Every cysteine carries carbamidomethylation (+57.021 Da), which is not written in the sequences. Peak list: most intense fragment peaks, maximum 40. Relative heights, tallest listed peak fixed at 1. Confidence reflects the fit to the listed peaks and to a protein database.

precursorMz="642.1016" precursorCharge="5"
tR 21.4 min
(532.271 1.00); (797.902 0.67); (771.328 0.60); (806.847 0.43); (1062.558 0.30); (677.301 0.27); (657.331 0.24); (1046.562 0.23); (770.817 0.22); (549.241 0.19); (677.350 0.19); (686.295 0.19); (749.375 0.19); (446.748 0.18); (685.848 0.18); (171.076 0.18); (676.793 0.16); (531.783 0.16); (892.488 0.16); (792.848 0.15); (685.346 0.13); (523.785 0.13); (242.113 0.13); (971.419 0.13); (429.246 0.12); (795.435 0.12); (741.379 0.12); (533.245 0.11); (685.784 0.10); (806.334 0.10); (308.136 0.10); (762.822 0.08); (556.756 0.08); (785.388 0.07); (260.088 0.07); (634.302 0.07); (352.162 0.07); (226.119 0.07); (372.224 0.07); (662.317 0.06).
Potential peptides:
- DGSPGGKGDRGENGSP[Oxidation]GAP[Oxidation]GAPGHP[Oxidation]GPP[Oxidation]GPVGPAGK (10%)
- DGSPGGKGDRGENGSP[Oxidation]GAP[Oxidation]GAP[Oxidation]GHPGPP[Oxidation]GPVGPAGK (10%)
- DGSPGGKGDRGENGSP[Oxidation]GAPGAP[Oxidation]GHP[Oxidation]GPP[Oxidation]GPVGPAGK (10%)
- another sequence or form (70%)
The peaks do not settle the modification site.
Observed mass: 3205.472 Da
Fragment matches under the best match:
532.271	y18^3
797.902	y18^2
771.328	b9
806.847	b18^2
1062.558	y12
677.350	y15^2
686.295	b15^2
446.748	y10^2
171.076	int P[Oxidation]G
531.783	y12^2
892.488	y10
242.113	int GSP
429.246	y5
795.435	y9
741.379	y17^2
533.245	int P[Oxidation]GAPGH
308.136	int GHP[Oxidation]
762.822	b17-NH3^2
260.088	b3
226.119	int GAP
372.224	y4

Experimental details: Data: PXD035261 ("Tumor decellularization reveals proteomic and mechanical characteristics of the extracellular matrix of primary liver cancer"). Sample: Homo sapiens. The study characterizes the extracellular matrix of primary liver cancers (hepatocellular carcinoma and cholangiocarcinoma) by decellularizing tumor and adjacent liver tissue and profiling the matrix proteome, alongside mechanical testing. Tumor and adjacent non-tumor matrix scaffolds from patients were analyzed by label-free proteomics, some with repeat injections. The protease here was trypsin. Setup: Orbitrap Fusion Lumos, HCD.